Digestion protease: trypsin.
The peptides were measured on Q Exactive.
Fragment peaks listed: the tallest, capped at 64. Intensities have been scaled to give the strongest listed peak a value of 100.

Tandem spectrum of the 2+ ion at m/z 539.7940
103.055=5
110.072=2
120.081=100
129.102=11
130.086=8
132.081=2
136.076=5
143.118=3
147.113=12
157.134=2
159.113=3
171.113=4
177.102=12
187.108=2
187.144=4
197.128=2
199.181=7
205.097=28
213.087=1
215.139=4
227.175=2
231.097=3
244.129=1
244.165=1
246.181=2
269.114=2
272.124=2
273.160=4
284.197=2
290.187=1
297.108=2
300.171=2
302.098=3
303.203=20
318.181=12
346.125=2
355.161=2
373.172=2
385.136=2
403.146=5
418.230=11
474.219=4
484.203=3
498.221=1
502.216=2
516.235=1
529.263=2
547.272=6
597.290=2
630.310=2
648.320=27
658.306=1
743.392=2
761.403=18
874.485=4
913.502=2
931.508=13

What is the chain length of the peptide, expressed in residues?
Residue count: 10.

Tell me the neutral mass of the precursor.
1077.573 Da, where the mass equals 2 times (m/z − 1.00728).

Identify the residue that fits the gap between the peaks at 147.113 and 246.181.
A gap of 99.068 fits valine (V), residue mass 99.068.

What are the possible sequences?
FGLLTEDGVK
Reliability: confident

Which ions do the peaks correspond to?
imm(F) (120.081) | y1-H2O (129.102) | y1-NH3 (130.086) | internal-GL-CO (143.118) | y1 (147.113) | internal-GL (171.113) | a2 (177.102) | internal-LT-CO (187.144) | internal-LT-H2O (197.128) | internal-LL-CO (199.181) | b2 (205.097) | internal-TE-H2O (213.087) | internal-LT (215.139) | internal-LL (227.175) | internal-TE (231.097) | y2 (246.181) | internal-DGV (272.124) | internal-GLL (284.197) | a3 (290.187) | b3-H2O (300.171) | internal-EDG (302.098) | y3 (303.203) | b3 (318.181) | internal-TED (346.125) | internal-TEDG (403.146) | y4 (418.230) | y5-H2O (529.263) | y5 (547.272) | y6-H2O (630.310) | y6 (648.320) | y7-H2O (743.392) | y7 (761.403) | y8 (874.485) | y9-H2O (913.502) | y9 (931.508)

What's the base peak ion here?
The ion imm(F) accounts for m/z 120.081: the immonium ion of phenylalanine.

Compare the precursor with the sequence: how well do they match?
The calculated m/z equals 539.7926; accordingly, the error equals +2.6 ppm.

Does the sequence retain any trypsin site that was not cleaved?
Zero.